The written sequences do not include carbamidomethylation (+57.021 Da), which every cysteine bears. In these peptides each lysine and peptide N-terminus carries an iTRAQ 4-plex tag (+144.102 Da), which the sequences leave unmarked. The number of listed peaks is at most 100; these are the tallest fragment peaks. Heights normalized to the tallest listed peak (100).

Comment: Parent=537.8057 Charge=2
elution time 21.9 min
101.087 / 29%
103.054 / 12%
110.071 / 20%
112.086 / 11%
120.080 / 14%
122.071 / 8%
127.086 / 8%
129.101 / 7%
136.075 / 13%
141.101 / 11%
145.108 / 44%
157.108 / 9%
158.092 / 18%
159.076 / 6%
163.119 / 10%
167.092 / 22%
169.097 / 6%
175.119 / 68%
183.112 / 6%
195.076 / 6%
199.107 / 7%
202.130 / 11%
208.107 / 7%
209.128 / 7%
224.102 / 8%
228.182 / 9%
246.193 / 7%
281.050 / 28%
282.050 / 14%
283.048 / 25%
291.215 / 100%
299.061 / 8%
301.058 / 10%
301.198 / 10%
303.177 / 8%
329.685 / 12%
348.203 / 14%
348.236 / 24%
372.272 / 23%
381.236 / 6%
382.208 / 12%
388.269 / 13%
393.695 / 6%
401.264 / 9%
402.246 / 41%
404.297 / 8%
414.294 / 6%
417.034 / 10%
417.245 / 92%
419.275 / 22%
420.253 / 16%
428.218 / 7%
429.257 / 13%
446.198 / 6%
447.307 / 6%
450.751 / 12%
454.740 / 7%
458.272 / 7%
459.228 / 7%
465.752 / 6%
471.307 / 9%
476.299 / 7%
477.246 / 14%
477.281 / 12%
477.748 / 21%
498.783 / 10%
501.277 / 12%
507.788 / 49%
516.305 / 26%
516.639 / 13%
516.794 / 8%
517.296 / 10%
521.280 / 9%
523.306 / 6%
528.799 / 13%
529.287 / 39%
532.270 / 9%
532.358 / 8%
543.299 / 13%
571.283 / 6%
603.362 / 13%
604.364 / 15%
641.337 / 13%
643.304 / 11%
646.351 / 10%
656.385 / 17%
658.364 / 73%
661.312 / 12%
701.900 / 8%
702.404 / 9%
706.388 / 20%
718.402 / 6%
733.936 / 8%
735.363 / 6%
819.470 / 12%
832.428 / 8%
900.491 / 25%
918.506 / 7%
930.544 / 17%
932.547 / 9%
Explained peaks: 112.086: imm. R-NH3, 145.108: intact tag, 157.108: y1-H2O, 158.092: y1-NH3, 175.119: y1, 329.685: b4++, 414.294: b2, 417.245: y3, 450.751: b6++, 528.799: precursor-H2O++, 529.287: precursor-NH3++, 532.270: y4, 641.337: b4-NH3, 643.304: y5-H2O, 658.364: b4, 661.312: y5, 900.491: b6
Possible sequences:
1) LREDLER 0.85
Modified residues: only the fixed ones; Elemental formula: C42[13C]3H79N14[15N]O15; Precursor error: +1.6 ppm; Matched intensity: 30%

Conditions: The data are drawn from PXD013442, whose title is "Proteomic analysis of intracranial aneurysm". The sample derives from Homo sapiens. The study examines the proteomic basis of intracranial aneurysm formation, rupture and subsequent cerebral vasospasm. Pooled brain vessel tissue and serum from three patient subgroups with intracranial aneurysm and a control group without cerebrovascular disorder were compared by iTRAQ labelling, with each run holding all four groups. The sample: material: brain vessel tissue; groups in itraq mix: control and three intracranial aneurysm subgroups (pooled). Proteolytic enzyme: trypsin. How were the spectra acquired? On LTQ Orbitrap, using HCD.